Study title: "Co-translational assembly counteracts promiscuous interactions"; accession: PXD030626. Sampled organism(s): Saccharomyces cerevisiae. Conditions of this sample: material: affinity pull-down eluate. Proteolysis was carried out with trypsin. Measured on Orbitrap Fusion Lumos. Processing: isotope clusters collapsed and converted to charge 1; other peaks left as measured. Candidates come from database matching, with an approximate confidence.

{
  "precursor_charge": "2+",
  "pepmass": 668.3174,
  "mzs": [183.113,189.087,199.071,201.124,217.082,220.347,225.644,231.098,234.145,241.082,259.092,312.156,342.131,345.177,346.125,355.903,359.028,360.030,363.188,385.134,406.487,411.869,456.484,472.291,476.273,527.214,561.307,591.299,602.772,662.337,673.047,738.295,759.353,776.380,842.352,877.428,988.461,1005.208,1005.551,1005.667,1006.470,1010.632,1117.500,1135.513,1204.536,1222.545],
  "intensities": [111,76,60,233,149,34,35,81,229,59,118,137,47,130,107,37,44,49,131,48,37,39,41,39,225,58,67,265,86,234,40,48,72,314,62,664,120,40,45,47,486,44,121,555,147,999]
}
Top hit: ISEETNADIESK, probability 99%
Modified residues: none; Formula: C54H90N14O25; Monoisotopic mass: 1334.6202 Da; Precursor mass error: +0.1 ppm; Protein match: THO complex subunit 2 (THO2, P53552); Measured neutral mass: 1334.620 Da; Residues the ladder does not order: S11-K12
Explained peaks: 183.113: b2-H2O | 189.087: internal SE-CO | 199.071: internal SE-H2O | 201.124: b2 | 217.082: internal SE | 231.098: internal ET | 234.145: y2 | 241.082: internal EE-H2O | 259.092: internal EE | 312.156: b3-H2O | 345.177: y3-H2O | 346.125: internal SEE | 363.188: y3 | 476.273: y4 | 591.299: y5 | 602.772: y11-H2O++ | 662.337: y6 | 759.353: y7-NH3 | 776.380: y7 | 842.352: b8-H2O | 877.428: y8 | 988.461: y9-H2O | 1006.470: y9 | 1117.500: y10-H2O | 1135.513: y10 | 1204.536: y11-H2O | 1222.545: y11